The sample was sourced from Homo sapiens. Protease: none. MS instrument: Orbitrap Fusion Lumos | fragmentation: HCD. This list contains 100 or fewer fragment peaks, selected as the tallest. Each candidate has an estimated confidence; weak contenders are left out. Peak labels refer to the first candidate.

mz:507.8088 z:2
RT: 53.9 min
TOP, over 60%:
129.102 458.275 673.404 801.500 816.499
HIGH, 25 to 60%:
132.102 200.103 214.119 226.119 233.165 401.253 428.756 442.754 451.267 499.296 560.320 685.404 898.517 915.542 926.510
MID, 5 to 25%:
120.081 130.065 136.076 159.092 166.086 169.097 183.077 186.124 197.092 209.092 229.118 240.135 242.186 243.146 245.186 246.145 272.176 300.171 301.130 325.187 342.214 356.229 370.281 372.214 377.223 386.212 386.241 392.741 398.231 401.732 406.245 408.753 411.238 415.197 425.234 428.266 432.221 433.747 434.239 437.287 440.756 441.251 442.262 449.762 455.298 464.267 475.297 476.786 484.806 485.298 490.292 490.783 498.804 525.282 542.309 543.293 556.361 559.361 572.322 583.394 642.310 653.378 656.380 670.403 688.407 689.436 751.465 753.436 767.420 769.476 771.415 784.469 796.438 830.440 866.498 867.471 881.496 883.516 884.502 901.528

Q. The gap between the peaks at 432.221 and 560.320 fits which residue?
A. The spacing comes out at 128.099. That corresponds to lysine (K), residue mass 128.095.

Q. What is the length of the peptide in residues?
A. It contains 8 residues.

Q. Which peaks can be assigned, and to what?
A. 132.102 -> y1, 159.092 -> imm(W), 186.124 -> a2, 197.092 -> b2-NH3, 214.119 -> b2, 229.118 -> y2-NH3, 242.186 -> int(KL), 243.146 -> int(NK), 246.145 -> y2, 301.130 -> int(WN), 325.187 -> b3-NH3, 342.214 -> b3, 356.229 -> int(NKL), 370.281 -> int(KLK), 392.741 -> y6-NH3++, 401.253 -> y6++, 415.197 -> y3-NH3, 428.266 -> int(LKW), 432.221 -> y3, 433.747 -> b7-NH3++, 437.287 -> b4-H2O, 442.262 -> b7++, 449.762 -> y7-NH3++, 455.298 -> b4, 458.275 -> y7++, 498.804 -> p-H2O++, 499.296 -> p-NH3++, 542.309 -> y4-H2O, 543.293 -> y4-NH3, 556.361 -> int(KLKW), 560.320 -> y4, 583.394 -> b5, 656.380 -> y5-NH3, 673.404 -> y5, 751.465 -> b6-H2O, 769.476 -> b6, 784.469 -> y6-NH3, 801.500 -> y6, 883.516 -> b7, 898.517 -> y7-NH3, 915.542 -> y7

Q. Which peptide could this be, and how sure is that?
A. VNKLKWNL [firm, 99%]